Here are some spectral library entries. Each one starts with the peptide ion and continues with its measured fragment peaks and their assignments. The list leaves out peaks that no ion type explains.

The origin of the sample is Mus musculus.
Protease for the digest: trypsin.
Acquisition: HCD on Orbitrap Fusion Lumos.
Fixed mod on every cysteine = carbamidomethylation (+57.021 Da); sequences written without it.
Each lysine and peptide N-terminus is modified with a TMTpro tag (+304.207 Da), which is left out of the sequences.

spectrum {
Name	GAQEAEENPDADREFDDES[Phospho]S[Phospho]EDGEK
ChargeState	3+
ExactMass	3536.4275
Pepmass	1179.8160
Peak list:
305.214|51 <cleaved tag>
362.236|42 <b1>
405.278|17 <a2>
433.273|37 <b2>
451.320|67 <y1>
561.331|41 <b3>
580.363|14 <y2>
637.383|100 <y3>
662.378|16 <a4>
690.373|55 <b4>
752.410|24 <y4>
761.410|30 <b5>
881.451|14 <y5>
890.452|48 <b6>
1019.495|63 <b7>
1039.963|41 <b16 2+>
1097.477|30 <b17 2+>
1133.538|46 <b8>
1162.000|24 <b18 2+>
1345.618|29 <b10>
1531.677|18 <b12>
}
Confidence in the match: almost certain, 99%